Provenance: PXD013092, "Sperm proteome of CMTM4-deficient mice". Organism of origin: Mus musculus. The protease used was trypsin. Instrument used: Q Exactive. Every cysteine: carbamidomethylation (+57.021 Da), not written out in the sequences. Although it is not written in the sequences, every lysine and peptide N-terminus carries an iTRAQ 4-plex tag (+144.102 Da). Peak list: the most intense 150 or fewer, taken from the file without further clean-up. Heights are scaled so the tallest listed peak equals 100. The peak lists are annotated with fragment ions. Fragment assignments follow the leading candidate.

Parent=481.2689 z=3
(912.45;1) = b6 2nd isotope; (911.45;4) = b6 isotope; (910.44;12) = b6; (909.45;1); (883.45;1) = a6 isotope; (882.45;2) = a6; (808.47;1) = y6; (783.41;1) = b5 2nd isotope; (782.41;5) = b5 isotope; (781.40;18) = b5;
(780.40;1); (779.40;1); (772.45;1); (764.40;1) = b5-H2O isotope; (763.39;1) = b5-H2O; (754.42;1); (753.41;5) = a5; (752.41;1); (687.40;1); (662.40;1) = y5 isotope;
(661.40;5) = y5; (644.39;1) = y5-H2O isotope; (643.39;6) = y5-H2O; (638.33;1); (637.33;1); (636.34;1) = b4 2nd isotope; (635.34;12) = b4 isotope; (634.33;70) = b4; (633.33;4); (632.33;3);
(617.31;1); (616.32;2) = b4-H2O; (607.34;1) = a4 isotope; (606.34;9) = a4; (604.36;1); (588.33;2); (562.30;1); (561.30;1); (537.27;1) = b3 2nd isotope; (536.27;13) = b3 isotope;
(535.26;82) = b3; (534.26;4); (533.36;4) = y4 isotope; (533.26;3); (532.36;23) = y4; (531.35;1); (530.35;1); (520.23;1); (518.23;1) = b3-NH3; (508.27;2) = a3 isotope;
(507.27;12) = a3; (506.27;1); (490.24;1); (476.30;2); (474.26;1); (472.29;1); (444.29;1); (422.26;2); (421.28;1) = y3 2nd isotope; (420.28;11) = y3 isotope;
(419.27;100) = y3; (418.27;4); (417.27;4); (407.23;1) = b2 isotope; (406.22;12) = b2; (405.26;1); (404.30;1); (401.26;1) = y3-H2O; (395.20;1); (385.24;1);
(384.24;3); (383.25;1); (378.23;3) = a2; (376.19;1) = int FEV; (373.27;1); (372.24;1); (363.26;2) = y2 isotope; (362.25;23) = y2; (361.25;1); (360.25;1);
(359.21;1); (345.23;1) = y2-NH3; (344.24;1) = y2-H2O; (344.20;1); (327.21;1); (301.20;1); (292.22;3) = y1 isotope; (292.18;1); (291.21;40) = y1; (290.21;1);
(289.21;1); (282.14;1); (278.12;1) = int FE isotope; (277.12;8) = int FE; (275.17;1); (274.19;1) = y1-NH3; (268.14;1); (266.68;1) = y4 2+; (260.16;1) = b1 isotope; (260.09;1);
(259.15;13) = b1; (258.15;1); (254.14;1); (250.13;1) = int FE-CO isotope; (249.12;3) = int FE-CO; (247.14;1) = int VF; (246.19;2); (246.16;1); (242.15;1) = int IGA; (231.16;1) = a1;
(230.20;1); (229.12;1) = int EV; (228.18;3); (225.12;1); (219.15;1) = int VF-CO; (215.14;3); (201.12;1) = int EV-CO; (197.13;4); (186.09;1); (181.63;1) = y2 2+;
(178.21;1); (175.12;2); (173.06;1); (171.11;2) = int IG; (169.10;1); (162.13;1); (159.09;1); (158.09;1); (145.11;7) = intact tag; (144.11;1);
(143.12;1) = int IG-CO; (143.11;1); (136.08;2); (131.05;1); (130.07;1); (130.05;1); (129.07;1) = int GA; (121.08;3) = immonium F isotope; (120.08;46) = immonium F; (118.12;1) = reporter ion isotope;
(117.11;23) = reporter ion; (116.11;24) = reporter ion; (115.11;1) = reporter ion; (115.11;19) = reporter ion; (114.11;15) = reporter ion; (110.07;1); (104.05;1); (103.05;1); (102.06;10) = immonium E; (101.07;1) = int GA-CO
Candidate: NFEVFEIGAK - 0.99
Elemental formula: C62[13C]6H104N14[15N]2O18
Calculated mass: 1440.7857 Da
Error: -0.5 ppm
Intensity explained: 89%
Bonds covered: 9 of 9
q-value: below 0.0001
Observed mass: 1440.785 Da
Order not shown by the fragments: none